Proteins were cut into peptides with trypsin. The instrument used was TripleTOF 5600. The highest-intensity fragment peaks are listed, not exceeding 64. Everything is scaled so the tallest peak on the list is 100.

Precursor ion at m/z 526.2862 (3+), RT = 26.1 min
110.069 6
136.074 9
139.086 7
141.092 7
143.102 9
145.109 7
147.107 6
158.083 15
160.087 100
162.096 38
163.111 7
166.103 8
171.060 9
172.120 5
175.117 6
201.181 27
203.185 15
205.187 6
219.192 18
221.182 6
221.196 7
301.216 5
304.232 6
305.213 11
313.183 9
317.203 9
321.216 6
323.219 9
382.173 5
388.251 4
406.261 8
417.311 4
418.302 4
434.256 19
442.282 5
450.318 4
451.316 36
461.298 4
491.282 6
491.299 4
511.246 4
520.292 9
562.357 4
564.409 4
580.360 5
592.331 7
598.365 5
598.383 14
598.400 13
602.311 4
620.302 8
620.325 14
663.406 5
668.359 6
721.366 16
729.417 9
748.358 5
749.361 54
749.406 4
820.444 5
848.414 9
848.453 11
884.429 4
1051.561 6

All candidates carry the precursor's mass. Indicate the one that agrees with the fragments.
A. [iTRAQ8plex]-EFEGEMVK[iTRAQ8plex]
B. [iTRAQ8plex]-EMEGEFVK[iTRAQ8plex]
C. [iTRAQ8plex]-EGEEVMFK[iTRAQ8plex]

Option C. In terms of matched b and y ions, the counts are 2 for A, 2 for B and 8 for C.

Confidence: 0.99
Peak identities: 305.213 = tag ion | 406.261 = a1 | 434.256 = b1 | 451.316 = y1 | 491.282 = b2 | 520.292 = precursor-H2O+++ | 592.331 = a3 | 598.383 = y2 | 602.311 = b3-H2O | 620.325 = b3 | 721.366 = a4 | 729.417 = y3 | 749.361 = b4 | 848.414 = b5